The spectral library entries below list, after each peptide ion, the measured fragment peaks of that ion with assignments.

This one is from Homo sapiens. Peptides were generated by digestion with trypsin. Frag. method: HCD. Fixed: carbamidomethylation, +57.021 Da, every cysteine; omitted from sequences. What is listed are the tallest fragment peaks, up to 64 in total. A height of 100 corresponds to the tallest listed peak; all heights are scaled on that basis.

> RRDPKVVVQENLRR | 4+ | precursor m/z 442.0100
-----
110.07 2
112.09 2 immonium R-NH3
129.10 14
130.09 2
136.08 11
147.11 2
157.11 4 b2++
171.15 2
175.12 9 y1
178.63 27
214.62 100 b3++
223.11 2
226.16 5 int PK
240.14 8
255.19 2
258.15 2
272.17 2
279.68 6 y4++
297.22 2
299.01 2
308.20 2
325.23 3 int PKV
337.69 2
369.19 2
375.18 2
388.22 20
411.21 9 b3-NH3
417.18 2
427.28 2 y3-NH3
428.24 5 b3
437.76 4 precursor-NH3++++
438.01 5 precursor-NH3++++ isotope
446.61 18 y11+++
457.77 3 y7++
470.23 2
473.27 4
475.80 2 b8++
507.30 9 y8++
521.78 17
530.78 4
530.99 2 b13+++
531.31 3 b9-NH3++
536.99 2 y13+++
537.32 3
539.26 2
539.83 2 b9++
541.32 2 y4-NH3
556.30 2
556.84 19 y9++
557.26 4
565.31 3
569.34 4
583.29 2
603.31 4
604.36 3 b10++
604.85 2
620.88 7 y10++
657.35 2
660.90 5 y11-NH3++
669.41 74 y11++
702.32 3
758.40 2
798.42 2 y6-NH3
996.57 2 y8-NH3
-----
Estimated confidence: fairly confident

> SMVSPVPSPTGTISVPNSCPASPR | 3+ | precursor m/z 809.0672
-----
129.10 4
136.08 6
143.08 3
159.11 4 int VS-CO
169.13 3 int PV-CO
171.11 3
175.12 4 y1
185.09 2 int SP
187.11 6 int VS
191.09 7 a2
197.13 3 int PV
199.18 3
212.10 8 int PN
219.08 17 b2
272.17 8 y2
284.16 7 int VSP
284.20 4
299.14 3 int PNS
318.15 10 b3
350.13 4
359.20 3 y3
387.17 3 b4-H2O
405.18 12 b4
459.17 3 int PNSC
484.22 7 b5-H2O
484.72 7 y9-NH3++
493.23 45 y9++
502.23 5 b5
523.25 3
527.29 17 y5
539.28 4
601.30 12 b6
636.34 4
654.35 4
687.32 3 y6
688.85 3
695.29 3
705.36 3
723.37 9
741.38 4
774.36 8 y7
800.01 2
800.50 3
820.91 3 y16++
822.44 6
840.45 3
878.40 10
888.40 7 y8
912.95 6 y18++
919.49 3
937.49 2
968.42 4 y9-NH3
983.48 3 b10
985.45 100 y9
1006.52 4
1011.01 2 y20++
1085.53 2
1087.56 3
1123.55 4 b12-H2O
1141.55 4 b12
1171.55 8 y11
1235.56 3
1323.66 7 b14-H2O
1440.74 3 b15
-----
Estimated confidence: confident

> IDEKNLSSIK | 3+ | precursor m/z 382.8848
-----
129.10 69 y1-H2O
130.09 29 y1-NH3
147.11 45 y1
173.13 5
181.06 6
183.11 8
199.07 4
200.14 3 int NL-CO
201.13 14 a2
217.08 21 int DE-CO
222.13 4
228.14 5 int NL
229.12 11 b2
240.14 18
245.08 9 int DE
260.20 13 y2
270.15 4
285.14 4
337.15 7
343.20 5
347.23 17 y3
354.18 3 int EKN-H2O
355.16 5 int DEK-H2O
369.23 4
372.19 3 int EKN
373.17 3 int DEK
381.22 3
386.73 7 y7-NH3++
395.25 30 y7++
416.25 4 y4-H2O
434.26 47 y4
441.76 4
442.25 7
450.76 45 y8-H2O++
459.77 25 y8++
464.76 3
465.26 4
469.21 4
470.19 5
482.31 4
487.22 7 int DEKN
499.27 4
499.77 5
508.28 9 y9-H2O++
508.77 23 y9-NH3++
517.28 100 y9++
547.35 23 y5
555.28 4
572.31 6 a5
582.29 4 b5-H2O
583.28 4
600.30 13 b5
643.38 6 y6-H2O
644.37 6 y6-NH3
661.39 62 y6
687.34 4
756.36 4
757.35 3
772.46 3 y7-NH3
774.37 5
775.38 3
789.49 25 y7
870.44 3
887.45 4 b8
-----
Estimated confidence: confident

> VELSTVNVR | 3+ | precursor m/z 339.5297
-----
116.07 2
120.08 4
125.07 3
129.10 3
147.11 3
152.07 2
155.12 3
158.09 4 y1-NH3
165.10 1
169.02 2
169.10 1
171.08 2
173.13 3
175.12 27 y1
177.59 3
183.11 2
186.12 8 int VN-CO
187.14 7
196.97 1
197.13 3
201.12 17 a2
214.12 6 int VN
215.14 6 int EL-CO
219.11 1
225.12 4 int EL-H2O
229.12 38 b2
233.64 1
243.13 3 int EL
246.18 1
256.15 3
257.16 3 y2-NH3
257.25 1
257.98 2
266.15 4
267.15 3
270.15 4
274.19 15 y2
284.01 9
284.16 4
285.14 2
294.15 3
299.30 1
312.16 4
342.20 11 b3
353.19 3
354.18 4
371.20 18 y3-NH3
381.18 3
382.16 4
388.23 100 y3
395.19 4
399.20 14
411.23 6 b4-H2O
413.20 4
464.29 7
470.28 2 y4-NH3
487.30 13 y4
494.27 4
496.26 4
512.27 5 b5-H2O
567.30 5
588.35 2 y5
639.37 1
675.38 3 y6
-----
Estimated confidence: confident

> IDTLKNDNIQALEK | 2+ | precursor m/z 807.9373
-----
101.07 14 immonium Q
110.07 14
120.08 8
129.10 100 y1-H2O
130.09 22 y1-NH3
136.08 12
147.11 50 y1
159.09 8
175.12 20
183.11 12
187.14 18 int TL-CO
200.14 15 int NI-CO
201.12 18 a2
215.14 14 int TL
217.08 10 int DT
228.13 9 int NI
229.12 47 b2
240.13 16
242.19 17 int LK
243.13 12 int LE
258.15 41 y2-H2O
276.16 45 y2
286.14 10
312.16 47 b3-H2O
330.17 97 b3
362.10 8
387.19 8
389.24 35 y3
397.24 14
403.16 8
415.26 14 a4
425.24 15 b4-H2O
443.25 10 b4
460.28 47 y4
569.79 11 b10-NH3++
578.30 20 b10++
586.82 39 y10++
588.33 25 y5
605.31 7 b11-NH3++
613.82 15 b11++
643.36 14 y11++
685.38 16 b6
693.88 37 y12++
701.42 8 y6
751.40 25 y13++
784.40 8
798.93 16 precursor-H2O++
799.43 31 precursor-NH3++
799.82 15
800.42 13 b7
815.46 18 y7
914.46 16 b8
930.49 26 y8
943.36 10
1011.58 10
1026.52 8 y9-H2O
1027.53 23 b9
1044.53 88 y9
1072.40 10
1155.60 13 b10
1172.63 52 y10
1226.64 11 b11
1285.71 8 y11
1389.52 20
-----
Estimated confidence: confident